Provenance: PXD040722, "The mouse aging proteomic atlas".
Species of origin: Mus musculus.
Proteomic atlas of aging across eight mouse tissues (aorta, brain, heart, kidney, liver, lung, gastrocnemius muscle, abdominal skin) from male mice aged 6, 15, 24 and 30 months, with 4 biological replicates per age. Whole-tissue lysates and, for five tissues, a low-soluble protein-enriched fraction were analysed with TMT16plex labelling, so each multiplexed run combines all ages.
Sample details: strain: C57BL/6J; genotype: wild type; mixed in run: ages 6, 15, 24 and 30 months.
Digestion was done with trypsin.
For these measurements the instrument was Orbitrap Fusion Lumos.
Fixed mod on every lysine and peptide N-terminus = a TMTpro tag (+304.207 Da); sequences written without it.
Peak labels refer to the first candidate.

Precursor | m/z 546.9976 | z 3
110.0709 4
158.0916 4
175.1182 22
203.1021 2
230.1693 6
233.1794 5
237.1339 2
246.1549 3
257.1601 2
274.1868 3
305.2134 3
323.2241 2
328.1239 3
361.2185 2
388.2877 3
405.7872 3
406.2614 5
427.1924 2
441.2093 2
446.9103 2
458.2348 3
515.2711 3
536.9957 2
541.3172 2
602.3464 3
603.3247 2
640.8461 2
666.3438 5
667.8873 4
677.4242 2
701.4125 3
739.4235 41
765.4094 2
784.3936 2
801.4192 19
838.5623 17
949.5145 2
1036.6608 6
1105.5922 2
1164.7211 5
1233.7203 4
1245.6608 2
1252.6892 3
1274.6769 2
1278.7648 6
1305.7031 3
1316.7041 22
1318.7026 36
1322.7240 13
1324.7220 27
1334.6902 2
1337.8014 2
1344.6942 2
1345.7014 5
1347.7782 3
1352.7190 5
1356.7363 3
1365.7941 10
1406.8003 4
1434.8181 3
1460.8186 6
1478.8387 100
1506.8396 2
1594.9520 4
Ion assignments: 175.1182 -> y1+, 274.1868 -> y2+, 361.2185 -> y3+, 603.3247 -> y5+, 801.4192 -> y7+, 1233.7203 -> y8+, 406.2614 -> b1+, 838.5623 -> b2+, 1036.6608 -> b4+, 1164.7211 -> b5+, 1278.7648 -> b6+, 1365.7941 -> b7+, 158.0916 -> y1-NH3+, 257.1601 -> y2-NH3+, 458.2348 -> y4-NH3+, 784.3936 -> y7-NH3+, 1347.7782 -> b7-H2O+, 1337.8014 -> a7+, 541.3172 -> precursor-NH3+++, 441.2093 -> internal PTQN, 305.2134 -> intact tag
Suggested sequence: TKPTQNSVR (high, 99%)
Modifications: only the fixed ones; Formula: C58[13C]14H125N17[15N]4O21; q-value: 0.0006; Order not fixed by the main ion series: P3-T4